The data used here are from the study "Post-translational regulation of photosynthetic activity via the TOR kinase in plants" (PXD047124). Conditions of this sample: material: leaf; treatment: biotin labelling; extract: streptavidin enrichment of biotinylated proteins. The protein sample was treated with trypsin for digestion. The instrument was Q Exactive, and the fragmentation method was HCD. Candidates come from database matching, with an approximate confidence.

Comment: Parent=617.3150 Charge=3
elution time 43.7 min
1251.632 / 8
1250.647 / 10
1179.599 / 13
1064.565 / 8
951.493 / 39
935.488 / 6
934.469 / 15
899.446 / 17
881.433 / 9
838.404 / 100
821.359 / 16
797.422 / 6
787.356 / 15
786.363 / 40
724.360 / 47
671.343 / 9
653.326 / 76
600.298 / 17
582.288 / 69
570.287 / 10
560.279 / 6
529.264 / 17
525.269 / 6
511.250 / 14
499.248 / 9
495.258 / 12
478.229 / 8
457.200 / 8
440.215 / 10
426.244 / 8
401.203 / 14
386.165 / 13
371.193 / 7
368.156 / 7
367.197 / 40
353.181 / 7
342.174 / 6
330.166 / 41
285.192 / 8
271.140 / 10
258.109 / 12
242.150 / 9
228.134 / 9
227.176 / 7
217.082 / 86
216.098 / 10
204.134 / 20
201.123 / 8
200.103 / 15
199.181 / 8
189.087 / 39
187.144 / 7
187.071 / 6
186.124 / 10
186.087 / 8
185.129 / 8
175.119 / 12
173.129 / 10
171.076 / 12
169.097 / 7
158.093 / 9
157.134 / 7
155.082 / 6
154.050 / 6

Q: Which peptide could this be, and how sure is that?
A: SELAGAAADLLNAASQYGK (confidence 99%)

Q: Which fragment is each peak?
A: 204.134 [y2+]; 367.197 [y3+]; 495.258 [y4+]; 582.288 [y5+]; 653.326 [y6+]; 724.360 [y7+]; 838.404 [y8+]; 951.493 [y9+]; 1064.565 [y10+]; 1179.599 [y11+]; 1250.647 [y12+]; 217.082 [b2+]; 330.166 [b3+]; 401.203 [b4+]; 529.264 [b6+]; 600.298 [b7+]; 786.363 [b9+]; 899.446 [b10+]; 186.124 [y2-H2O+]; 478.229 [y4-NH3+]; 934.469 [y9-NH3+]; 440.215 [b5-H2O+]; 511.250 [b6-H2O+]; 881.433 [b10-H2O+]; 1251.632 [b14-NH3+]; 189.087 [a2+]; 157.134 [internal-LA-CO]; 158.093 [internal-NA-CO]; 185.129 [internal-LA]; 186.087 [internal-NA]; 187.071 [internal-AD]; 199.181 [internal-LL-CO]; 200.103 [internal-AGA]; 216.098 [internal-SQ]; 227.176 [internal-LL]; 228.134 [internal-LN]; 242.150 [internal-LAG]; 258.109 [internal-AAD]; 271.140 [internal-AGAA]; 371.193 [internal-ELAG]

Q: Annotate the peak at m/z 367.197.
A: m/z 367.197 represents y3+, namely the last 3 residues (YGK), charge 1+.

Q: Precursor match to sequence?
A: From the calculated m/z, 617.3145, an error of +0.8 ppm follows.

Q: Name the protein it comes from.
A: Uncharacterized protein LOC104249841 isoform X1 (LOC104249841, A0A1U7YNH8, Nicotiana sylvestris), residues 57 to 75 (other genes whose proteins hold it: 1).

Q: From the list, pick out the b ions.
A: b2, b3, b4, b6, b7, b9 and b10.